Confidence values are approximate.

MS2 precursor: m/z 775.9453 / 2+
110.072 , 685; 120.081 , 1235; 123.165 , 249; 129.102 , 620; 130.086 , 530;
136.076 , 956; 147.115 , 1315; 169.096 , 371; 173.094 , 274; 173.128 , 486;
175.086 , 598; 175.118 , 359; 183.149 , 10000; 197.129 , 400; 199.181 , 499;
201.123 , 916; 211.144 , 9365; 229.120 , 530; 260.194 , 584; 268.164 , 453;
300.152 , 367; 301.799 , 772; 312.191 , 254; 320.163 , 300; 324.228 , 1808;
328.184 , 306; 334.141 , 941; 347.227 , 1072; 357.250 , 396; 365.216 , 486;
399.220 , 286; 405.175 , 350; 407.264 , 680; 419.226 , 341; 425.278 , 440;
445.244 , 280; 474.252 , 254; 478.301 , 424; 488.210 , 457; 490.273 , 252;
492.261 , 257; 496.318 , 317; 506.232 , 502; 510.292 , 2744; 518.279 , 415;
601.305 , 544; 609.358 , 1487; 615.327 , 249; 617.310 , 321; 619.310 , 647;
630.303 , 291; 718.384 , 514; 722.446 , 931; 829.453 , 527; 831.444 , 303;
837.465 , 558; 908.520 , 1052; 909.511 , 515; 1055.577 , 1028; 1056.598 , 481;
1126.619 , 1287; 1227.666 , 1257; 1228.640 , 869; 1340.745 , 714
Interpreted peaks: 147.115 [y1 +K] | 260.194 [y2 +L] | 347.227 [y3 +S] | 510.292 [y4 +Y] | 609.358 [y5 +V] | 722.446 [y6 +I] | 837.465 [y7 +D] | 908.520 [y8 +A] | 1055.577 [y9 +F] | 1126.619 [y10 +A] | 1227.666 [y11 +T] | 1340.745 [y12 +L] | 211.144 [b2 +PL] | 324.228 [b3 +L] | 425.278 [b4 +T] | 496.318 [b5 +A] | 829.453 [b8 +FAD] | 129.102 [y1-H2O] | 130.086 [y1-NH3] | 407.264 [b4-H2O] | 478.301 [b5-H2O] | 183.149 [a2] | 173.128 [int(SL-CO)] | 201.123 [int(SL)] | 229.120 [int(DI)] | 320.163 [int(TAF)] | 328.184 [int(DIV)] | 334.141 [int(FAD)] | 405.175 [int(AFAD)] | 120.081 [imm F] | 136.076 [imm Y]
Possible peptides: {"PLLTAFADIVYSLK": "99%"}
Precursor mass error: +0.3 ppm
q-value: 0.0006
Neutral mass: 1549.876 Da
Order not shown by the fragments: P1-L2

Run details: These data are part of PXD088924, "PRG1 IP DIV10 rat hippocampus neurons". The sample originates from Rattus norvegicus. Recorded for this sample: material: primary hippocampal neurons, immunoprecipitate; time: 10 days in vitro. The digest was prepared with trypsin. Note that the instrument was Q Exactive HF-X. Fragment peaks have been charge-reduced to 1+ wherever their charge could be determined.